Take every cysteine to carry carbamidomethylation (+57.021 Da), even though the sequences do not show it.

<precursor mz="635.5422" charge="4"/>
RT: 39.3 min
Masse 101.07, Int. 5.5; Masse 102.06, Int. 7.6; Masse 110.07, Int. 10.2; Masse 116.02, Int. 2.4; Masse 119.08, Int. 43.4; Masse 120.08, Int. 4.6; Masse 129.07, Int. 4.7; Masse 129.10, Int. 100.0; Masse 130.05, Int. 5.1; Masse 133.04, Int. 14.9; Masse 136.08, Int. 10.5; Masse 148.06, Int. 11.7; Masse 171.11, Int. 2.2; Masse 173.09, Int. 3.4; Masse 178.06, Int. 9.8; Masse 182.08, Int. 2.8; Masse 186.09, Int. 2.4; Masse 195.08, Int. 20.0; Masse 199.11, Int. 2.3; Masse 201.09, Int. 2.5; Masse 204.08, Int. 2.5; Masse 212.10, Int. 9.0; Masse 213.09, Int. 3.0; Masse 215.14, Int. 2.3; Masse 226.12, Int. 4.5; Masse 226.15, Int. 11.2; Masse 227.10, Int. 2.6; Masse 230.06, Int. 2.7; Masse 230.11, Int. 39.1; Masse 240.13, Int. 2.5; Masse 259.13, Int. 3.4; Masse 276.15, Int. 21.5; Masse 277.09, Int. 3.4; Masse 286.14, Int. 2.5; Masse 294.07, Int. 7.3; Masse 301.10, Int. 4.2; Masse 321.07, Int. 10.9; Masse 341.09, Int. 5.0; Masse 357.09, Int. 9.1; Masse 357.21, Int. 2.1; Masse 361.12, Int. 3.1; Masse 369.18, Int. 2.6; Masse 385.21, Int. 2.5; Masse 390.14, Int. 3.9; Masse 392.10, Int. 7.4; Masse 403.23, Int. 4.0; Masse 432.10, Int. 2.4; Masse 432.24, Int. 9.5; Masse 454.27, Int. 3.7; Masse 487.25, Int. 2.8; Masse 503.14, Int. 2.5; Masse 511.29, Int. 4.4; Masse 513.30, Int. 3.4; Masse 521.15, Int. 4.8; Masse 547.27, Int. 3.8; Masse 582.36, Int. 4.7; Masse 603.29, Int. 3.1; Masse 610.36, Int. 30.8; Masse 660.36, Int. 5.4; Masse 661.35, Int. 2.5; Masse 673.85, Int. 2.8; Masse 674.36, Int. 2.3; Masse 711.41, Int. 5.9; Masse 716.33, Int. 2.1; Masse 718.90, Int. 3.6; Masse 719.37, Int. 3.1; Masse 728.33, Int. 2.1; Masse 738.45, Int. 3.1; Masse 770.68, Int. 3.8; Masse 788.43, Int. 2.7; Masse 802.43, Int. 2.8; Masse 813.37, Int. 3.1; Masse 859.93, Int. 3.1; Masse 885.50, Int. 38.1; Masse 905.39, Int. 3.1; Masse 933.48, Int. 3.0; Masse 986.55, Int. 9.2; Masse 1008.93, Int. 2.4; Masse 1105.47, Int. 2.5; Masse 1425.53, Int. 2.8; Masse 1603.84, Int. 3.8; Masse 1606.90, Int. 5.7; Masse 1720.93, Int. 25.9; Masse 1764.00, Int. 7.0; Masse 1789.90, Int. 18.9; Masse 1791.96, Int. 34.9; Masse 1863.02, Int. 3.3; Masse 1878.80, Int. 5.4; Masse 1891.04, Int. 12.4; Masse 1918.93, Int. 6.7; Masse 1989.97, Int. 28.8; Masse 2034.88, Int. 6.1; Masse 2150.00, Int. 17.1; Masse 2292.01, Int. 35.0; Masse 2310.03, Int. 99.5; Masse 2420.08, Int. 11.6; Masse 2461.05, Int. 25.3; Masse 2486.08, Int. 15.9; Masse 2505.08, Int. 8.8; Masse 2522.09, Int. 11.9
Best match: TQCCAEADKESCLTPKLDGVKE
Conf.: 0.99
Next best: none in contention
Calculated mass: 2538.1400 Da | Explained intensity: 48% | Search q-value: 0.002 | Protein: Albumin (Alb, P07724) | Residues: 190-211 | Precursor neutral mass: 2538.140 Da
Peak identities: 148.06: y1 | 276.15: y2 | 432.24: y4 | 547.27: y5 | 660.36: y6 | 885.50: y8 | 986.55: y9 | 673.85: y12^2 | 1603.84: y14 | 802.43: y14^2 | 859.93: y15^2 | 1789.90: y16 | 1918.93: y17 | 1989.97: y18 | 2150.00: y19 | 2310.03: y20 | 770.68: y20^3 | 813.37: y21^3 | 230.11: b2 | 390.14: b3 | 130.05: y1-H2O | 259.13: y2-NH3 | 357.21: y3-H2O | 2292.01: y20-H2O | 2420.08: y21-H2O | 212.10: b2-H2O | 213.09: b2-NH3 | 286.14: internal LDG | 361.12: internal CAE | 385.21: internal LDGV | 392.10: internal CCA | 454.27: internal PKLD | 511.29: internal PKLDG | 521.15: internal CCAE | 610.36: internal PKLDGV | 102.06: E immonium | 133.04: C(cam) immonium

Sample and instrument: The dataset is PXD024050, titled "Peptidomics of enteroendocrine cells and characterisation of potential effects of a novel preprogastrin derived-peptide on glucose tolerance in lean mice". The sample analysed here came from Mus musculus. Digestion protocol: none (no protease). Spectrometer: Q Exactive.